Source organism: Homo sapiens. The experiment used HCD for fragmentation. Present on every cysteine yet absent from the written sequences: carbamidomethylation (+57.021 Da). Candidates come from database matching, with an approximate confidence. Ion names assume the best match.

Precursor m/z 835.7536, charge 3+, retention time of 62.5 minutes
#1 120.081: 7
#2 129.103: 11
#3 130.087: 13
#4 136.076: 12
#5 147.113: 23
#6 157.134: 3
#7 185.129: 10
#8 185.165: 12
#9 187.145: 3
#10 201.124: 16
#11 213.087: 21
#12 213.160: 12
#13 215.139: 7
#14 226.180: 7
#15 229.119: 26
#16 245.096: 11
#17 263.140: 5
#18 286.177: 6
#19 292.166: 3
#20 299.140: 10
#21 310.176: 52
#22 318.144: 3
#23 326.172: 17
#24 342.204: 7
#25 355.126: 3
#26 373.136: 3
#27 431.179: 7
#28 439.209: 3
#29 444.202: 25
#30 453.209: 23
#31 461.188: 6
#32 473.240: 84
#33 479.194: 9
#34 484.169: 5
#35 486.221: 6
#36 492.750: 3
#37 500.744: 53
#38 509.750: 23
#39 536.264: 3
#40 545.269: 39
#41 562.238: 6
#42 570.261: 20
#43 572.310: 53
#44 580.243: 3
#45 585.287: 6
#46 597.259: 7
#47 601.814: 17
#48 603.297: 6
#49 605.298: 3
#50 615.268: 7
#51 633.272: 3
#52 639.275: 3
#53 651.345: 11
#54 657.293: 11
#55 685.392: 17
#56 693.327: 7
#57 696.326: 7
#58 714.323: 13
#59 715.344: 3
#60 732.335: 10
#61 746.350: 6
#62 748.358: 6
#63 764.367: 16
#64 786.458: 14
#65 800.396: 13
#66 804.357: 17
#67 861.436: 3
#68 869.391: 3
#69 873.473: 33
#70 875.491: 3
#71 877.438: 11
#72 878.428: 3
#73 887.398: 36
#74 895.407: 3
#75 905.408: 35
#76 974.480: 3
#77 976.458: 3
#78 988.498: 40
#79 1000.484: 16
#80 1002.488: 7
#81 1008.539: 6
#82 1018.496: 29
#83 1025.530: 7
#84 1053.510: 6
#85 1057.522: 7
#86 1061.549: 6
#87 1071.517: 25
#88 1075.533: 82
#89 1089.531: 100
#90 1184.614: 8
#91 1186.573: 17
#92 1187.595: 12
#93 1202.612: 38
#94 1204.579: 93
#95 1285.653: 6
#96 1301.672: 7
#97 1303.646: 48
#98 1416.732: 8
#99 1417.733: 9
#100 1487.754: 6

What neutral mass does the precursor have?
2504.239 Da, calculated as (m/z − 1.00728) × 3.

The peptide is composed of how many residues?
22 residues in total.

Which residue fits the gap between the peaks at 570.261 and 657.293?
The interval measures 87.032 and matches serine (S), residue mass 87.032.

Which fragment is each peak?
y1+ +K 147.11, y2+ +Y 310.18, y3+ +Y 473.24, y4+ +V 572.31, y5+ +I 685.39, y7+ +ST 873.47, y8+ +D 988.50, y9+ +S 1075.53, y10+ +E 1204.58, y11+ +V 1303.65, y12+ +I 1416.73, y13+ +A 1487.75, b2+ +PD 213.09, b3+ +L 326.17, b5+ +PM[Oxidation] 570.26, b6+ +S 657.29, b7+ +F 804.36, b8+ +T 905.41, b9+ +L 1018.50, b10+ +A 1089.53, b11+ +I 1202.61, b12+ +V 1301.67, y1-H2O+ 129.10, y1-NH3+ 130.09, y2-H2O+ 292.17, y9-H2O+ 1057.52, y10-H2O+ 1186.57, b6-H2O+ 639.28, b8-H2O+ 887.40, b9-H2O+ 1000.48, b10-CH4SO+ 1025.53, b10-H2O+ 1071.52, b11-H2O+ 1184.61, internal LA-CO 157.13, internal LA 185.13, internal IV-CO 185.17, internal TL-CO 187.15, internal DL-CO 201.12, internal IV 213.16, internal TL 215.14, internal DL 229.12, internal PM[Oxidation] 245.10, internal VY 263.14, internal TLA 286.18, internal IVE 342.20, internal VESD 431.18, internal PM[Oxidation]SF 479.19, internal PM[Oxidation]SFT 580.24, internal PM[Oxidation]SFTL 693.33, immonium F 120.08, immonium Y 136.08, y12+ isotope 1417.73

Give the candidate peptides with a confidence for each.
PDLPM[Oxidation]SFTLAIVESDSTIVYYK
Certainty: confident

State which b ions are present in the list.
b2, b3, b5, b6, b7, b8, b9, b10, b11 and b12.